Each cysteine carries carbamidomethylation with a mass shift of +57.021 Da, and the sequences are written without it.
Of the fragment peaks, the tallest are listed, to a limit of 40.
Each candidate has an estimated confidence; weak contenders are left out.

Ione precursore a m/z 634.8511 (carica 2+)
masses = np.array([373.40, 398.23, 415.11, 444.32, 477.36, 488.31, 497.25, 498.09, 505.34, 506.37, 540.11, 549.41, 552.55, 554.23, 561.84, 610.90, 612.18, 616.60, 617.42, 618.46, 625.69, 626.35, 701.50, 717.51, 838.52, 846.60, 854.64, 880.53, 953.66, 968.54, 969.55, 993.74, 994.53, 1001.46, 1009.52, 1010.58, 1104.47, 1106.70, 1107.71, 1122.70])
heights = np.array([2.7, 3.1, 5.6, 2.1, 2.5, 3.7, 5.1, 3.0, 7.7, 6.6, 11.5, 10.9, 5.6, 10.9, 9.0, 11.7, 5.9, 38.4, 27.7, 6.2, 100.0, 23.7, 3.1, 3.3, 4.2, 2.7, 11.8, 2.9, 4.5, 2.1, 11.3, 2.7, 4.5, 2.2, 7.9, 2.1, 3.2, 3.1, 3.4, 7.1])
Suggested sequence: GNKDHVASSLIK [very strong, 99%]
Molecular formula: C54H93N17O18
Monoisotopic mass: 1267.6884 Da
Precursor mass error: -0.6 ppm
Explained intensity: 45%
Protein: 5-methyltetrahydropteroyltriglutamate--homocysteine methyltransferase (metE, A0ABD6JFK6)
Protein positions: 101-112
Organism: Staphylococcus aureus
Ions assigned:
373.40: y3
717.51: y7
854.64: y8
969.55: y9
549.41: y10^2+
415.11: b4
1009.52: b10
1122.70: b11
561.84: b11^2+
398.23: b4-NH3
625.69: precursor-H2O^2+
1010.58: b10 iso1

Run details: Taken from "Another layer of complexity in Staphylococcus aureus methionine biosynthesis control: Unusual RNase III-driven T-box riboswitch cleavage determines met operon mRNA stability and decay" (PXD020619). The sample was obtained from Staphylococcus aureus subsp. aureus str. Newman. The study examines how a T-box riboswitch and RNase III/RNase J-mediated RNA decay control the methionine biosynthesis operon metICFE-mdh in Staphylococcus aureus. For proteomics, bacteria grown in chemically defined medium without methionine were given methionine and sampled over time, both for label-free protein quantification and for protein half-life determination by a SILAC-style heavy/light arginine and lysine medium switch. Experimental condition: strain: Newman; material: cells; medium: chemically defined medium without methionine; treatment: methionine addition after methionine deprivation; dose: 10 mM methionine. Protease: trypsin. Fragment tolerance: 0.5 m/z.